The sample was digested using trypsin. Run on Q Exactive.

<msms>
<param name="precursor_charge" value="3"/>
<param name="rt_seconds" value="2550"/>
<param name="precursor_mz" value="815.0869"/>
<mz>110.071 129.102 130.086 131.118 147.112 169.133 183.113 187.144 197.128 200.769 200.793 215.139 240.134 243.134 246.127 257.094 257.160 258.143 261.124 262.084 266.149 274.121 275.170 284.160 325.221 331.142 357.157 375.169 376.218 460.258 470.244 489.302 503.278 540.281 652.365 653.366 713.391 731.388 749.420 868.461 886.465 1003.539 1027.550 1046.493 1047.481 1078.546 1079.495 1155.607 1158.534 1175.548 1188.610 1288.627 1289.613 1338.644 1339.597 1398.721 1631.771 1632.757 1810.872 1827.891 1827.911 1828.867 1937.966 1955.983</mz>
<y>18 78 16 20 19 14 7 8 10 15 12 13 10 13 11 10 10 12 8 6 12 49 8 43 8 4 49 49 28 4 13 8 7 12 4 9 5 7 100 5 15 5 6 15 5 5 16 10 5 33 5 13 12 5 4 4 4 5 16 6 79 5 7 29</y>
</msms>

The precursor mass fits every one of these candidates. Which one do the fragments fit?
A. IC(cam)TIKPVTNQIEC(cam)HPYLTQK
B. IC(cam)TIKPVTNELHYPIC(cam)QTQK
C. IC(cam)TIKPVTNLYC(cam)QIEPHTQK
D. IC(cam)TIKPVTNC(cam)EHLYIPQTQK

IC(cam)TIKPVTNQIEC(cam)HPYLTQK, labeled A.

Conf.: almost certain, 99%
Assignments: 110.071 is imm(H), 129.102 is y1-18, 130.086 is y1-17, 147.112 is y1, 169.133 is int(PV-28), 187.144 is int(TI-28), 197.128 is int(PV), 215.139 is int(TI), 243.134 is int(IE), 246.127 is a2, 257.160 is y2-18, 258.143 is y2-17, 261.124 is int(PY), 262.084 is int(C(cam)T), 274.121 is b2, 275.170 is y2, 325.221 is int(KPV), 357.157 is b3-18, 375.169 is b3, 376.218 is y3, 470.244 is b4-18, 489.302 is y4, 652.365 is y5, 713.391 is b6, 749.420 is y6, 868.461 is y7-18, 886.465 is y7, 1027.550 is b9, 1046.493 is y8, 1155.607 is b10, 1158.534 is y9-17, 1175.548 is y9, 1288.627 is y10, 1631.771 is y13, 1810.872 is y15-17, 1827.911 is y15, 1937.966 is y16-18, 1955.983 is y16